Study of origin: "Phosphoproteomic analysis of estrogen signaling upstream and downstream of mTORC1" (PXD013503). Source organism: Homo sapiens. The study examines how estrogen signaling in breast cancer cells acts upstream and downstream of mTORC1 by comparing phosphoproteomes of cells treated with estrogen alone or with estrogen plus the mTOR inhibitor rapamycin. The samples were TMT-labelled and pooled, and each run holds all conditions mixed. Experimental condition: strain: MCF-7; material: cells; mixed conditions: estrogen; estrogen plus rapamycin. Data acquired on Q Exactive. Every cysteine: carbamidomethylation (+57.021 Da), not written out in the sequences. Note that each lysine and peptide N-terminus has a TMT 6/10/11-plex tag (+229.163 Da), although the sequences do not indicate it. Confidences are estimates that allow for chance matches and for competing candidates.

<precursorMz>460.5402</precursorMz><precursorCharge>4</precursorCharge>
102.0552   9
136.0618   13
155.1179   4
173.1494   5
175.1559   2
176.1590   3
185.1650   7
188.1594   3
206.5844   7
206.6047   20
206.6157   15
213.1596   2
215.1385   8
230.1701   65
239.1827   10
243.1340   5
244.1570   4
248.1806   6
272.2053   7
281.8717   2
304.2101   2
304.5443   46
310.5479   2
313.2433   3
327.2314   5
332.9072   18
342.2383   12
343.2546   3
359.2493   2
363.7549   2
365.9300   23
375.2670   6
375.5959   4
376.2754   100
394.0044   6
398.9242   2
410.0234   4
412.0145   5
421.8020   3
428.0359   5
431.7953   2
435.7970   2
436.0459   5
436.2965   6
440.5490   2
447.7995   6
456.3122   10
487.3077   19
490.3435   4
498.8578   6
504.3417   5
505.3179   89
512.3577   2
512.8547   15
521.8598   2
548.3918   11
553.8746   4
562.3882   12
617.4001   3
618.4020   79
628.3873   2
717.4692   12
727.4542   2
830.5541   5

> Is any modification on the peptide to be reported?
Yes. To report: phosphorylation on S4.

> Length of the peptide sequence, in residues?
The peptide has 9 residues.

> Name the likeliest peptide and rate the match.
RKVS[Phospho]LVLEK (99%)

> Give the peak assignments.
immonium E 102.0552, LV-CO internal 185.1650, LV internal 213.1596, LE-CO internal 215.1385, whole tag 230.1701, LE internal 243.1340, y2-H2O++ 244.1570, b2-NH3++ 363.7549, y1 376.2754, b3++ 421.8020, precursor-H3PO4++++ 436.0459, precursor-H3PO4++++ M+1 436.2965, b4-H3PO4++ 456.3122, y2-H2O 487.3077, y2 505.3179, b5-H3PO4++ 512.8547, b6-H3PO4++ 562.3882, y3 618.4020, y4 717.4692, y5 830.5541

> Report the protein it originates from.
Cingulin (CGN, Q9P2M7), residues 335 to 343.

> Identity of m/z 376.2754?
Peak m/z 376.2754 -> y1: the last residue (K), charge 1+.

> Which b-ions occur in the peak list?
b3.